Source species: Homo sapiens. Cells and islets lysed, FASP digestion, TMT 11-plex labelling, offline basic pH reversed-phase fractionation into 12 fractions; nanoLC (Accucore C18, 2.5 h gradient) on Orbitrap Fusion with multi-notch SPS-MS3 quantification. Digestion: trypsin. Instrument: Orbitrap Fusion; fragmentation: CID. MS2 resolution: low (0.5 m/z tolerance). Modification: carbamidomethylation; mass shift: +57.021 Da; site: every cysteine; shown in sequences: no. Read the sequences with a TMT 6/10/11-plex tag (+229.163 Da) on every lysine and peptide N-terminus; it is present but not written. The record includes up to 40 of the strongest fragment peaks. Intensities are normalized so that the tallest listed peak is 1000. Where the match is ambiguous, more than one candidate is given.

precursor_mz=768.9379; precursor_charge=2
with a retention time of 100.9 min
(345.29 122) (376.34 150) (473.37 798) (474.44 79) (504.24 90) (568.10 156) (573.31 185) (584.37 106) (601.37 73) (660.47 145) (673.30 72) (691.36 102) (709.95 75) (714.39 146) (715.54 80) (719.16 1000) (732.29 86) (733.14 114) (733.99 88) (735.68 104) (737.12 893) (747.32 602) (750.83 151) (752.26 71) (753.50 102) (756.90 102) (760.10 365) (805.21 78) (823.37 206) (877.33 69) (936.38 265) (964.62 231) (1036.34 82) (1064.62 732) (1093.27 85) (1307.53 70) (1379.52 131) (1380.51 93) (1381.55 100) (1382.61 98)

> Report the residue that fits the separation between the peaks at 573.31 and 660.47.
Taking the difference yields 87.16, in agreement with serine (S), residue mass 87.03.

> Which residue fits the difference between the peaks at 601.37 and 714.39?
The peaks are 113.02 apart, matching leucine or isoleucine (L/I) with residue mass 113.08.

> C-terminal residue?
Lysine, symbol K.

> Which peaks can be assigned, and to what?
376.34 y1 +K, 473.37 y2 +P, 601.37 y3 +Q, 714.39 y4 +L, 964.62 y6 +SY, 345.29 b1 +D, 573.31 b3 +VE, 660.47 b4 +S, 823.37 b5 +Y, 1064.62 b7 +LQ, 584.37 y3-17, 760.10 parent-18^2+, 474.44 y2 M+1, 715.54 y4 M+1

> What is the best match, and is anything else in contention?
DVESYLQPK - almost certain, 99%